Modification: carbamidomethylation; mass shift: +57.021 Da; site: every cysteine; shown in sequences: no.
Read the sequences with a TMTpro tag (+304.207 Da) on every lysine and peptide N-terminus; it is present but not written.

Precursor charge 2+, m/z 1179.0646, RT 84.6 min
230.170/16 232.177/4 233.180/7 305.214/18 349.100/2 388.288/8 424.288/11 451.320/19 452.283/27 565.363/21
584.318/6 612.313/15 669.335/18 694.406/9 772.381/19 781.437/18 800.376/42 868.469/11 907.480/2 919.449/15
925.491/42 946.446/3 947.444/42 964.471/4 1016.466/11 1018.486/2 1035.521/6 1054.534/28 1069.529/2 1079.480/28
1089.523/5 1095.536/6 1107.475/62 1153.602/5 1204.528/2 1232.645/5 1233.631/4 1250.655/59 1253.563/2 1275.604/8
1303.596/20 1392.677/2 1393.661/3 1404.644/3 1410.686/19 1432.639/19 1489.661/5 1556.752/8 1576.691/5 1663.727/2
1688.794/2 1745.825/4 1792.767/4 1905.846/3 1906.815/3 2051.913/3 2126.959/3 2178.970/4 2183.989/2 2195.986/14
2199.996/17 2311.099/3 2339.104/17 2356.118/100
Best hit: FCGMFCPVEGSSENK 99%
Share of listed intensity explained: 72%; Bonds covered: 14 of 14; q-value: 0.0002; Source protein: Dihydropyrimidinase-related protein 2 (Dpysl2, A0A8I6ANE0); Protein positions: 34-48; Neutral mass: 2356.115 Da; Residues the ladder does not order: none
Peak labels: {"305.214": "whole tag", "349.100": "int(CGM)", "424.288": "a1", "451.320": "y1", "452.283": "b1", "565.363": "y2", "584.318": "a2", "612.313": "b2", "669.335": "b3", "694.406": "y3", "772.381": "a4", "781.437": "y4", "800.376": "b4", "868.469": "y5", "907.480": "y6-H2O", "919.449": "a5", "925.491": "y6", "947.444": "b5", "1054.534": "y7", "1079.480": "a6", "1107.475": "b6", "1153.602": "y8", "1204.528": "b7", "1232.645": "y9-H2O", "1233.631": "y9-NH3", "1250.655": "y9", "1275.604": "a8", "1303.596": "b8", "1392.677": "y10-H2O", "1393.661": "y10-NH3", "1404.644": "a9", "1410.686": "y10", "1432.639": "b9", "1489.661": "b10", "1576.691": "b11", "1663.727": "b12", "1688.794": "y12", "1745.825": "y13", "1792.767": "b13", "1905.846": "y14", "1906.815": "b14"}

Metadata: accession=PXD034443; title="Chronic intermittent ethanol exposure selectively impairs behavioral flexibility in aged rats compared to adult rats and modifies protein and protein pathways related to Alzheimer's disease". Species sampled: Rattus norvegicus. Young adult (8 weeks) and aged (70 weeks) rats received ethanol or water by gavage every other day ten times, then were tested for spatial memory and behavioral flexibility. Hippocampal proteomes and phosphoproteomes were compared between ethanol- and water-treated rats within each age group using TMTpro multiplexing, with one plex per age group fractionated into many runs. The sample: material: hippocampus; time: young adult (8 weeks old at start); tmt mix: ethanol gavage and water gavage rats; fraction: 9. Cleavage enzyme: trypsin. Mass spectrometer: Q Exactive HF.